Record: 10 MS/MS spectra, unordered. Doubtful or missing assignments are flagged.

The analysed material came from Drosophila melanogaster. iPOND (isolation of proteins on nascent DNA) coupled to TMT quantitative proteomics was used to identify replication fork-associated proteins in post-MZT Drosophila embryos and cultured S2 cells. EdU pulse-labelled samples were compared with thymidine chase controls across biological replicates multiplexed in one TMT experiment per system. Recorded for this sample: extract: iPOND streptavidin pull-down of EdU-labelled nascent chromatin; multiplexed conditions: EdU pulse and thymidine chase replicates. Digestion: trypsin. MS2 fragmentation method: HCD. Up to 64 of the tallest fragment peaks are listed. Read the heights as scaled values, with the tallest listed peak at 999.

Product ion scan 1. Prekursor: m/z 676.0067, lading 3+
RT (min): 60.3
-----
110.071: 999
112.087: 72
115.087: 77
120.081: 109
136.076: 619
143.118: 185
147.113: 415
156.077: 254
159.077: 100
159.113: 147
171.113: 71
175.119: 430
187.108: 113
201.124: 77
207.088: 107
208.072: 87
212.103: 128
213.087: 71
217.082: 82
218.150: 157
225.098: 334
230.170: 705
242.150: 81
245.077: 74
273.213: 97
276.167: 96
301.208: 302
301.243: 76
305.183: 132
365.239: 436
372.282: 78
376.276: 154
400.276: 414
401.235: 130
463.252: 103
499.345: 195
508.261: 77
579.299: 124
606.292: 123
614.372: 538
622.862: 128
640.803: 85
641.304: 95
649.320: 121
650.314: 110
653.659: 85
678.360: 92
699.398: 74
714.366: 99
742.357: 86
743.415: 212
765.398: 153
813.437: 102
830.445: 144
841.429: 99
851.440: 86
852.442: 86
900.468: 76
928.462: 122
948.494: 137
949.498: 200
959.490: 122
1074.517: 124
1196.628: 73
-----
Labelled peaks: 175.119: y1 +R, 401.235: b2 +(+229.16)-GN, 699.398: b5 +IGQ, 112.087: imm R-NH3, 136.076: imm Y, 230.170: cleaved tag
Likeliest peptide: (+229.16)-GNIGQTNYGLANSAMER with an M+1 precursor (35%)

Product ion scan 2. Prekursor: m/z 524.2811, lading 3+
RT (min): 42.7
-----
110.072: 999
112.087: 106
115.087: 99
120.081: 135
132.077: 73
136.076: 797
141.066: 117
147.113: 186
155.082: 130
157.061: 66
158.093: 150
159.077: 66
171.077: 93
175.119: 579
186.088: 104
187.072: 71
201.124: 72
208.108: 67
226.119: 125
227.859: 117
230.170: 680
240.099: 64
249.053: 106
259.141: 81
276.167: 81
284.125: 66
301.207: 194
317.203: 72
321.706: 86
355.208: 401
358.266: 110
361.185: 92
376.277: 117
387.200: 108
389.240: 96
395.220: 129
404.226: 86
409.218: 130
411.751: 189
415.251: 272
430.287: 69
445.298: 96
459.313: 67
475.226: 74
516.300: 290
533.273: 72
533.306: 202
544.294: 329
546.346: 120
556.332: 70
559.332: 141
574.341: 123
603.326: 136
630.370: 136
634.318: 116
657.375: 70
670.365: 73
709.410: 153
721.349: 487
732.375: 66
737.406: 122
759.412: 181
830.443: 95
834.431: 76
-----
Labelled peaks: 175.119: y1 +R, 276.167: y2 +T, 404.226: y3 +Q, 533.273: y4 +E, 634.318: y5 +T, 721.349: y6 +S, 834.431: y7 +I, 445.298: b2 +K(+229.16)S, 574.341: b3 +E, 737.406: b4 +Y, 158.093: y1-NH3, 259.141: y2-NH3, 387.200: y3-NH3, 556.332: b3-H2O, 546.346: a3, 709.410: a4, 112.087: imm R-NH3, 136.076: imm Y, 230.170: cleaved tag
Likeliest peptide: K(+229.16)SEYISTEQTR (55%); alternatively (+229.16)-KSEYISTEQTR (45%)
The site of the modification is ambiguous.

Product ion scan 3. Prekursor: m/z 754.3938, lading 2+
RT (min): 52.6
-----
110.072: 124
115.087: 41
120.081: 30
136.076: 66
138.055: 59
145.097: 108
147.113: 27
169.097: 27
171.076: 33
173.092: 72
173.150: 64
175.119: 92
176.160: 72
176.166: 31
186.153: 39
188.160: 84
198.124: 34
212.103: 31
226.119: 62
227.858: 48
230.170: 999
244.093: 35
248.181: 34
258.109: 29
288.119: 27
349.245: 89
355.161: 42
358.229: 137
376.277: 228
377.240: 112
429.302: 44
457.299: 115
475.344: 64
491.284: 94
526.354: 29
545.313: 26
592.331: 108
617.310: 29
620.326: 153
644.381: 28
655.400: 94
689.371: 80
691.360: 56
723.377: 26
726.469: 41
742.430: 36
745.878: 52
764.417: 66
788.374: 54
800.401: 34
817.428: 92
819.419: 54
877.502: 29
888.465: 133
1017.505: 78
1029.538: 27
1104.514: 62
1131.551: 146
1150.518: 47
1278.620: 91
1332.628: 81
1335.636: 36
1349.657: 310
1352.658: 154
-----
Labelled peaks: 376.277: y1 +K(+229.16), 689.371: y4 +D(-18.01)ES, 817.428: y5 +Q, 888.465: y6 +A, 1017.505: y7 +E, 1131.551: y8 +N, 377.240: b1 +(+229.16)-F, 491.284: b2 +N, 620.326: b3 +E, 691.360: b4 +A, 819.419: b5 +Q, 800.401: y5-NH3, 349.245: a1, 592.331: a3, 745.878: precursor-NH3++, 120.081: imm F, 230.170: cleaved tag
Likeliest peptide: (+229.16)-FNEAQD(-18.01)ESK(+229.16) (70%); alternatively (+229.16)-FNEAQDES(-18.01)K(+229.16) (10%); alternatively (+229.16)-FNEAQDE(-18.01)SK(+229.16) (10%)
The site of the modification is ambiguous.

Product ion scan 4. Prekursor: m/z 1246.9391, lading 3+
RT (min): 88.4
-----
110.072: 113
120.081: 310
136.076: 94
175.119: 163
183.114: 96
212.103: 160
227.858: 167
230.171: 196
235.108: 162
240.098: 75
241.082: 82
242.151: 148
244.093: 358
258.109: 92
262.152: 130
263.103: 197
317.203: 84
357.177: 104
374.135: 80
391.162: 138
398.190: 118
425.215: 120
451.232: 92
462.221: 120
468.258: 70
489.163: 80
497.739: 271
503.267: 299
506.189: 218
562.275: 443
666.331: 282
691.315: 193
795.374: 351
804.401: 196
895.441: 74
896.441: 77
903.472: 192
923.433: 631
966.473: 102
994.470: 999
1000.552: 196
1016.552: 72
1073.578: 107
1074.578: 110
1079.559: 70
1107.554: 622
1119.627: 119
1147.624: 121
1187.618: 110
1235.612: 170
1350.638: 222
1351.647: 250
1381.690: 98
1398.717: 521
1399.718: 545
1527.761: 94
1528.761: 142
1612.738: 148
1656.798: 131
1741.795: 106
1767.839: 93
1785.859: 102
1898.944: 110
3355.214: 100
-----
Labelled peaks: 175.119: y1 +R, 262.152: y2 +S, 425.215: y3 +Y, 562.275: y4 +H, 691.315: y5 +E, 804.401: y6 +L, 903.472: y7 +V, 1016.552: y8 +L, 1073.578: y9 +G, 1187.618: y10 +N, 1398.717: y12 +PN, 1527.761: y13 +E, 1656.798: y14 +E, 317.203: b1 +(+229.16)-S, 503.267: b3 +GE, 666.331: b4 +Y, 795.374: b5 +E, 923.433: b6 +Q, 994.470: b7 +A, 1107.554: b8 +I, 1235.612: b9 +Q, 1350.638: b10 +D, 1612.738: b12 +FD, 1381.690: y12-NH3, 1767.839: y15-NH3, 895.441: a6, 966.473: a7, 1079.559: a8, 212.103: internal-PN, 235.108: internal-DF-CO, 240.098: internal-EQ-H2O, 242.151: internal-IQ, 244.093: internal-QD, 258.109: internal-EQ, 263.103: internal-DF, 357.177: internal-IQD, 391.162: internal-QDF, 506.189: internal-QDFD, 110.072: imm H, 120.081: imm F, 136.076: imm Y, 230.171: cleaved tag, 896.441: a6 isotope, 1074.578: y9 isotope, 1351.647: b10 isotope, 1399.718: y12 isotope, 1528.761: y13 isotope
Likeliest peptide: (+229.16)-SGEYEQAIQDFDQVLQEEPNNGLVLEHYSR with an M+2 precursor (95%)

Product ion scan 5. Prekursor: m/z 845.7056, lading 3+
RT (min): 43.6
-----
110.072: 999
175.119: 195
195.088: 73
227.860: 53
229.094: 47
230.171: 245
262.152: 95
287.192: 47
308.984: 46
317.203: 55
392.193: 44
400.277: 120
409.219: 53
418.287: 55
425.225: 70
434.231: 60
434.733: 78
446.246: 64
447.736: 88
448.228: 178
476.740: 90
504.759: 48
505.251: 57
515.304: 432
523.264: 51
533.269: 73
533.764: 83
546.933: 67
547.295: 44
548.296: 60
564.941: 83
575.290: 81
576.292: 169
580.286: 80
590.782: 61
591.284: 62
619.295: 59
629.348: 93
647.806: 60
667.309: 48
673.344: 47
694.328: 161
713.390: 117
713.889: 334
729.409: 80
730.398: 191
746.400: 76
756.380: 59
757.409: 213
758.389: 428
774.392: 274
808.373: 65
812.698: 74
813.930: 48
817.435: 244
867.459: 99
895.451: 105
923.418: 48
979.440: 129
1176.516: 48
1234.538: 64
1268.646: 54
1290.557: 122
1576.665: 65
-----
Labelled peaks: 175.119: y1 +R, 262.152: y2 +S, 409.219: y3 +F, 523.264: y4 +N, 580.286: y5 +G, 694.328: y7 +GG, 808.373: y8 +N, 979.440: y10 +GN, 287.192: b1 +(+229.16)-G, 400.277: b2 +L, 515.304: b3 +N(+0.98), 629.348: b5 +GG, 758.389: b6 +E, 895.451: b7 +H, 448.228: b7++, 476.740: b8++ +G, 505.251: b9++ +G, 533.764: b10++ +G, 590.782: b11++ +N, 619.295: b12++ +G, 647.806: b13++ +G, 392.193: y3-NH3, 1176.516: y13-CH4SO, 1290.557: y15-CH4SO, 667.309: b14-H2O++, 730.398: a6, 867.459: a7, 195.088: internal-HG, 229.094: internal-NN, 110.072: imm H, 230.171: cleaved tag, 591.284: b11++ isotope
Likeliest peptide: (+229.16)-GLN(+0.98)GGEHGGGNGGGGM(+15.99)GNNGGGNFSR with an M+1 precursor (90%)

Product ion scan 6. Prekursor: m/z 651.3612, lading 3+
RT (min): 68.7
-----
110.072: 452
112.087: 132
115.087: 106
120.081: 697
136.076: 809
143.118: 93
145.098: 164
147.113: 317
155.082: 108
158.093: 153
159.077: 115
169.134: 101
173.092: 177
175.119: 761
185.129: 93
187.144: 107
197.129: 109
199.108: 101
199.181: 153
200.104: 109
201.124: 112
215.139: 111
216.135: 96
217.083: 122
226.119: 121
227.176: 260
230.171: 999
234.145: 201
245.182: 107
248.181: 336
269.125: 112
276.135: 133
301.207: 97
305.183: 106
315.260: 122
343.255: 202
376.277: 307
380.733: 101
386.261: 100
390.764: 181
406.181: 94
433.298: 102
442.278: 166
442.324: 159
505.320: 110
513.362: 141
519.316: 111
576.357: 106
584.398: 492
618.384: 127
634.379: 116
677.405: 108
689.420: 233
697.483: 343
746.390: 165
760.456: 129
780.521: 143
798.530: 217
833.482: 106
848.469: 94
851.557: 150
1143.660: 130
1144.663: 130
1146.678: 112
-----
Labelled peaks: 376.277: y1 +K(+229.16), 505.320: y2 +E, 576.357: y3 +A, 677.405: y4 +T, 519.316: b3 +(+229.16)-FAA, 618.384: b4 +V, 689.420: b5 +A, 760.456: b6 +A, 120.081: imm F, 230.171: cleaved tag
Likeliest peptide: (+229.16)-FAAVAAAEDGAATAEK(+229.16) with an M+1 precursor (85%)

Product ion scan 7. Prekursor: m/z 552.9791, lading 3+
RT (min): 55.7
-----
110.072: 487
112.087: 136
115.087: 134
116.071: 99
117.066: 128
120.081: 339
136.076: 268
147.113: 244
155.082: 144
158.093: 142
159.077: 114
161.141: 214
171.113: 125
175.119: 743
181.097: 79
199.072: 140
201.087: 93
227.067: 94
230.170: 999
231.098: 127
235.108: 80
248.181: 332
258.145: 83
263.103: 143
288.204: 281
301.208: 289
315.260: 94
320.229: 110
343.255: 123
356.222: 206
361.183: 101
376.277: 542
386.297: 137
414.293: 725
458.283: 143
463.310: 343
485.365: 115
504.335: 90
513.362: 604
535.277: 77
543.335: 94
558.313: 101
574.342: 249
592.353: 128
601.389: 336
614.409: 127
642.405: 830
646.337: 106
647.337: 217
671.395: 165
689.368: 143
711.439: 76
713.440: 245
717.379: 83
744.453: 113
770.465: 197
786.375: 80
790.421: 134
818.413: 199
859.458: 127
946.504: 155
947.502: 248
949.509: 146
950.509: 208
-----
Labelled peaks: 376.277: y1 +K(+229.16), 463.310: y2 +S, 592.353: y3 +E, 689.368: y4 +D(-18.01), 790.421: y5 +T, 301.208: b1 +(+229.16)-A, 414.293: b2 +L, 513.362: b3 +V, 642.405: b4 +E, 713.440: b5 +A, 770.465: b6 +G, 574.342: y3-H2O, 386.297: a2, 485.365: a3, 614.409: a4, 230.170: cleaved tag
Likeliest peptide: (+229.16)-ALVEAGPTD(-18.01)ESK(+229.16) (85%)

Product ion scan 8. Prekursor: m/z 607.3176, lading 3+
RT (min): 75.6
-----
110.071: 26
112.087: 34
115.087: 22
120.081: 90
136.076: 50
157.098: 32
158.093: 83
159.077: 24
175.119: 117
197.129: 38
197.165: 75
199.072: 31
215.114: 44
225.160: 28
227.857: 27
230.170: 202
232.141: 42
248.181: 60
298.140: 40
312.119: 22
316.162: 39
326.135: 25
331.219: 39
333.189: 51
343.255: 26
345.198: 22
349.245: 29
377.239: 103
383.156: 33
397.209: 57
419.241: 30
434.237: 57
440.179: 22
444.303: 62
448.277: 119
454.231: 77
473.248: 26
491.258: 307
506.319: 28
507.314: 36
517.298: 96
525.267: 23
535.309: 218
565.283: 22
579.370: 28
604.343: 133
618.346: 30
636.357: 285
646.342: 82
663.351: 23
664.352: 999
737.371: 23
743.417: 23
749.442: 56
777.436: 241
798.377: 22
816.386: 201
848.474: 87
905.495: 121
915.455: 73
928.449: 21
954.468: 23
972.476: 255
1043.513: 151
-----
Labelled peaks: 175.119: y1 +R, 232.141: y2 +G, 333.189: y3 +T, 434.237: y4 +T, 491.258: y5 +G, 604.343: y6 +L, 816.386: y8 +D(-18.01)D, 915.455: y9 +V, 972.476: y10 +G, 1043.513: y11 +A, 377.239: b1 +(+229.16)-F, 448.277: b2 +A, 535.309: b3 +S, 664.352: b4 +E, 777.436: b5 +I, 848.474: b6 +A, 905.495: b7 +G, 158.093: y1-NH3, 215.114: y2-NH3, 316.162: y3-NH3, 473.248: y5-H2O, 798.377: y8-H2O, 954.468: y10-H2O, 517.298: b3-H2O, 646.342: b4-H2O, 349.245: a1, 507.314: a3, 636.357: a4, 749.442: a5, 157.098: internal-GV, 159.077: internal-AS, 312.119: internal-VD(-18.01)D, 326.135: internal-D(-18.01)DL, 383.156: internal-D(-18.01)DLG, 112.087: imm R-NH3, 120.081: imm F, 230.170: cleaved tag
Likeliest peptide: (+229.16)-FASEIAGVD(-18.01)DLGTTGR (45%); alternatively (+229.16)-FASEIAGVDD(-18.01)LGTTGR (45%)
The site of the modification is ambiguous.

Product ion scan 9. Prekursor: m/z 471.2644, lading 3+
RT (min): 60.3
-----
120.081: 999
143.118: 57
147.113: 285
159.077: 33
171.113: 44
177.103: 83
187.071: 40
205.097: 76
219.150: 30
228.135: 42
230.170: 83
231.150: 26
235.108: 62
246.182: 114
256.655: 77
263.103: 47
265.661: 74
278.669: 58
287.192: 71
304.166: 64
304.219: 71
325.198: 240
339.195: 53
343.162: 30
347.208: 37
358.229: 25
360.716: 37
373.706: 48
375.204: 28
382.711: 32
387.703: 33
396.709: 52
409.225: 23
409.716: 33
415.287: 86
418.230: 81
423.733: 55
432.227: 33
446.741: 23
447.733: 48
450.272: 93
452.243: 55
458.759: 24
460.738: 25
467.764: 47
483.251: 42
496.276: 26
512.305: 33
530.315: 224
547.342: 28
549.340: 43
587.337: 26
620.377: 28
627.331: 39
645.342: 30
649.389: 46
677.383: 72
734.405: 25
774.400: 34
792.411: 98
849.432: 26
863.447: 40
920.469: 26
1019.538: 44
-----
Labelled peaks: 530.315: y3 +GD(-18.01)K(+229.16), 265.661: y3++, 645.342: y4 +D, 792.411: y5 +F, 396.709: y5++, 863.447: y6 +A, 432.227: y6++, 549.340: b2 +(+229.16)-RY, 620.377: b3 +A, 512.305: y3-H2O, 256.655: y3-H2O++, 627.331: y4-H2O, 774.400: y5-H2O, 387.703: y5-H2O++, 120.081: imm F, 230.170: cleaved tag
Likeliest peptide: (+229.16)-RYAFDGD(-18.01)K(+229.16) (70%)

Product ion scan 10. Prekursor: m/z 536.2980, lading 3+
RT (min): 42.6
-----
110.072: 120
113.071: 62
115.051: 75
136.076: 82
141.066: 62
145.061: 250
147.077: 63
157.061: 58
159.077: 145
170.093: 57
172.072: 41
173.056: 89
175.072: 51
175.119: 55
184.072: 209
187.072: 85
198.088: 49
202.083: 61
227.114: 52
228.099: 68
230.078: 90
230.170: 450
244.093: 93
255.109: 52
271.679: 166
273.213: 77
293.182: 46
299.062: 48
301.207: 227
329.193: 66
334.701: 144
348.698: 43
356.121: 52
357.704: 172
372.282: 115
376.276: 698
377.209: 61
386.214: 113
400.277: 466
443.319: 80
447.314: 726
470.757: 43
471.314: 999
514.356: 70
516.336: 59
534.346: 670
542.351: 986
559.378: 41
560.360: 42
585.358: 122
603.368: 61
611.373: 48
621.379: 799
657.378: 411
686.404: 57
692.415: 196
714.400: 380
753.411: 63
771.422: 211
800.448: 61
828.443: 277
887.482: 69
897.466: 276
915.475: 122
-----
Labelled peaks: 376.276: y1 +K(+229.16), 447.314: y2 +A, 534.346: y3 +S, 621.379: y4 +S, 692.415: y5 +A, 301.207: b1 +(+229.16)-A, 400.277: b2 +V, 471.314: b3 +A, 542.351: b4 +A, 657.378: b5 +N(+0.98), 714.400: b6 +G, 771.422: b7 +G, 828.443: b8 +G, 915.475: b9 +S, 516.336: y3-H2O, 603.368: y4-H2O, 753.411: b7-H2O, 897.466: b9-H2O, 273.213: a1, 372.282: a2, 443.319: a3, 514.356: a4, 686.404: a6, 800.448: a8, 887.482: a9, 115.051: internal-GG, 141.066: internal-SA-H2O, 145.061: internal-GS, 147.077: internal-SS-CO, 157.061: internal-SS-H2O, 159.077: internal-SA, 172.072: internal-GGG, 173.056: internal-N(+0.98)G, 175.072: internal-SS, 184.072: internal-GGS-H2O, 187.072: internal-AN(+0.98), 202.083: internal-GGS, 230.078: internal-N(+0.98)GG, 244.093: internal-AN(+0.98)G, 230.170: cleaved tag
Likeliest peptide: (+229.16)-AVAAN(+0.98)GGGSASSAK(+229.16) (99%)